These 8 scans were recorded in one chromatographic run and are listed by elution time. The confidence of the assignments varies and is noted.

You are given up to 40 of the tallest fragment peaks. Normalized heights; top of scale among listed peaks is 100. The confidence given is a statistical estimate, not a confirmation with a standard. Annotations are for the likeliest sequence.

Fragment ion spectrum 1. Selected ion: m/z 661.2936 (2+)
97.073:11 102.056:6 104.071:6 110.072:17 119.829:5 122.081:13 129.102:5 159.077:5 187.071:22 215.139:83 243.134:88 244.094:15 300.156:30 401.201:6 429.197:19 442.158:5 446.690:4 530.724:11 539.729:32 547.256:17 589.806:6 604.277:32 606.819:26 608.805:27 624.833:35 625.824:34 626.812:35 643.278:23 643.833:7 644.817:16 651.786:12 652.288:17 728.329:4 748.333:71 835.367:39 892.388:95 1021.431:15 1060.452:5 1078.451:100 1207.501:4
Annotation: none
Proposed peptides: unknown
Precursor neutral mass: 1320.573 Da

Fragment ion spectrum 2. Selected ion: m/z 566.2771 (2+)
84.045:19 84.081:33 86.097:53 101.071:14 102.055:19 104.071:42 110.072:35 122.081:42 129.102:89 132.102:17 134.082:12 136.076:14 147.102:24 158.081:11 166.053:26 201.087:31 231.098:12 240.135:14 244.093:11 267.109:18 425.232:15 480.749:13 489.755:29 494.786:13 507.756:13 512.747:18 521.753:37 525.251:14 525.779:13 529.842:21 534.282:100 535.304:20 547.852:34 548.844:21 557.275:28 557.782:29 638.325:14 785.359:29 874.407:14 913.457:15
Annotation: 638.325 is b5 | 785.359 is b6 | 913.457 is b7 | 521.753 is b8^2+ | 201.087 is y2-H2O | 512.747 is b8-H2O^2+ | 84.045 is a1 | 534.282 is precursor-CH4SO^2+ | 557.275 is precursor-H2O^2+ | 84.081 is K-NH3 immonium | 86.097 is L/I immonium | 101.071 is Q immonium | 102.055 is E immonium
Proposed peptides:
  (pyro)-QEQRIM(ox)KEA | fairly high
PTMs: cyclisation to pyroglutamate on the N-terminus and oxidation on M6; Bond coverage: 4 of 8; Precursor neutral mass: 1130.540 Da

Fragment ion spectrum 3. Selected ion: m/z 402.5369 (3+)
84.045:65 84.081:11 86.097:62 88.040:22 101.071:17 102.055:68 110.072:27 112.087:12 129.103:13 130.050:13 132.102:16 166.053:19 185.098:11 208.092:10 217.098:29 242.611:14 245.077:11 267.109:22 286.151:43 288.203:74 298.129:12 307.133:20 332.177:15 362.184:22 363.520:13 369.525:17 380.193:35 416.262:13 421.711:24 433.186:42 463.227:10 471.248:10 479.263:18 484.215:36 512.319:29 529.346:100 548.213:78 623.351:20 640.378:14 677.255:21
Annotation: 166.053 is y1 | 267.109 is b2 | 380.193 is b3 | 479.263 is b4 | 421.711 is b7^2+ | 471.248 is b8^2+ | 362.184 is b3-H2O | 463.227 is internal-VPEH | 84.045 is E-H2O immonium | 86.097 is L/I immonium | 102.055 is E immonium | 110.072 is H immonium
Proposed peptides:
  HELVPEHVVM(ox) | fairly high
PTMs: oxidation on M10; Bond coverage: 6 of 9; Precursor neutral mass: 1204.589 Da

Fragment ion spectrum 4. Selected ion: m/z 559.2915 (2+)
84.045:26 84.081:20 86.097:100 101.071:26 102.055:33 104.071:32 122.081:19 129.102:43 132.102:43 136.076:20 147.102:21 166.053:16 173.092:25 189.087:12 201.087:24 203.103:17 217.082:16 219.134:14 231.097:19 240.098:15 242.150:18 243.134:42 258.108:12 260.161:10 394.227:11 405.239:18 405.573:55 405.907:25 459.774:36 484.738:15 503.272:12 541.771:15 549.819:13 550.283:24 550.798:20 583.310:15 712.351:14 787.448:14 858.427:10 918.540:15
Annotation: 132.102 is y1 | 260.161 is y2 | 258.108 is b2 | 858.427 is b7 | 242.150 is y2-H2O | 243.134 is y2-NH3 | 240.098 is b2-H2O | 583.310 is b5-NH3 | 712.351 is b6-NH3 | 484.738 is b8-H2O^2+ | 101.071 is a1 | 550.283 is precursor-H2O^2+ | 84.045 is E-H2O immonium | 84.081 is K-NH3 immonium | 86.097 is L/I immonium | 102.055 is E immonium
Proposed peptides:
  QEKTIEEQL | fairly high
PTMs: none; Bond coverage: 3 of 8; Precursor neutral mass: 1116.568 Da

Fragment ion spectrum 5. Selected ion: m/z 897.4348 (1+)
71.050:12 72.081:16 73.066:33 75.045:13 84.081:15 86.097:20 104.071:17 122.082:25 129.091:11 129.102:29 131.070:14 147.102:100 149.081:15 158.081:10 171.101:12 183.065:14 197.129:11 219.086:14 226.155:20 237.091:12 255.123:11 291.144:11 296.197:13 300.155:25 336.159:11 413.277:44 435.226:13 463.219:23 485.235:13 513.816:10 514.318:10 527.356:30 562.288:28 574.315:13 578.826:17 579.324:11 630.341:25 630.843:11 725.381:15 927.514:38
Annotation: 237.091 is y2 | 336.159 is y3 | 435.226 is y4 | 300.155 is b3 | 463.219 is b4 | 562.288 is b5 | 72.081 is V immonium
Proposed peptides:
  AEVYVVAM(ox) | fairly high
PTMs: oxidation on M8; Bond coverage: 4 of 7; Precursor neutral mass: 896.428 Da

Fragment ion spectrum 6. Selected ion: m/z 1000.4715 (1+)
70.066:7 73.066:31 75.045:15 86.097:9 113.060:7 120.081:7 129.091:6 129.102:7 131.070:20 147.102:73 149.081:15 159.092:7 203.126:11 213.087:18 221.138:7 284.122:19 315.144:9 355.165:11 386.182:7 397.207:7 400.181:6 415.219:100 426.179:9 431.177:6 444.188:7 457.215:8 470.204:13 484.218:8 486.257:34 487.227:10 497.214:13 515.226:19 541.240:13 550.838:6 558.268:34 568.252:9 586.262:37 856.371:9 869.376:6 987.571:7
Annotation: 415.219 is y4 | 486.257 is y5 | 444.188 is b4 | 515.226 is b5 | 586.262 is b6 | 869.376 is b9 | 397.207 is y4-H2O | 497.214 is b5-H2O | 568.252 is b6-H2O | 487.227 is a5 | 558.268 is a6 | 284.122 is internal-APD | 315.144 is internal-GWA | 386.182 is internal-GWAA | 70.066 is P immonium | 86.097 is L/I immonium | 159.092 is W immonium
Proposed peptides:
  AEGWAAPDAL | fairly high
PTMs: none; Bond coverage: 4 of 9; Precursor neutral mass: 999.464 Da

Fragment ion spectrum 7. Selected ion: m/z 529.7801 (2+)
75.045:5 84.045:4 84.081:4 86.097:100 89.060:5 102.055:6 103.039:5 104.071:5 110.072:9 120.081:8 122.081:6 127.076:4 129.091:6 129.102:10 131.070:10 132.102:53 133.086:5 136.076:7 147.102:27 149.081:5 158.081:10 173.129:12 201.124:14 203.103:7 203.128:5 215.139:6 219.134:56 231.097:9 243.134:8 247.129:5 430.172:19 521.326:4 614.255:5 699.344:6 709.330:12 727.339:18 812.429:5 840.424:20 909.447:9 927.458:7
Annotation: 132.102 is y1 | 219.134 is y2 | 430.172 is b3 | 614.255 is b5 | 727.339 is b6 | 840.424 is b7 | 927.458 is b8 | 201.124 is y2-H2O | 709.330 is b6-H2O | 909.447 is b8-H2O | 699.344 is a6 | 812.429 is a7 | 84.045 is E-H2O immonium | 86.097 is L/I immonium | 102.055 is E immonium | 110.072 is H immonium | 136.076 is Y immonium
Proposed peptides:
  YEHPSILSL | fairly high
PTMs: none; Bond coverage: 5 of 8; Precursor neutral mass: 1057.546 Da

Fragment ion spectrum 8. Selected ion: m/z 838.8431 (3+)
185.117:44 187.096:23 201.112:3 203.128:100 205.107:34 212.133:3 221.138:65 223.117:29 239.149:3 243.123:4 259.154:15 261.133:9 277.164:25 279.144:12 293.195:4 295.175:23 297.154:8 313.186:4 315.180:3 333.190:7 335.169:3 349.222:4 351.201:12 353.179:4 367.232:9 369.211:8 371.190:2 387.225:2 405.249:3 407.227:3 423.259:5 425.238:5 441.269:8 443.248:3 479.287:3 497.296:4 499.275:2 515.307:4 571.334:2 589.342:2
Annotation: none
Proposed peptides: not identified
Precursor neutral mass: 2513.507 Da

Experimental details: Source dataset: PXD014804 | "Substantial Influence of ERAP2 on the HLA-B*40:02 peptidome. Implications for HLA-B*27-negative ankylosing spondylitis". Organism of origin: Homo sapiens. The study asks how the aminopeptidase ERAP2 shapes the peptide repertoire presented by HLA-B*40:02, an MHC class I allele linked to ankylosing spondylitis. HLA-B*40:02-bound peptides from wild-type and CRISPR ERAP2-knockout C1R-B*40:02 transfectant cells were compared by label-free quantitative LC-MS/MS, with three independent preparations per cell line. Sample details: strain: HMy2.C1R transfected with HLA-B*40:02; material: B lymphoblastoid cells; extract: HLA class I-bound peptides (W6/32 immunoaffinity, acid elution). The analysis was done without digesting the sample with a protease. Fragmentation: HCD; instrument: Q Exactive.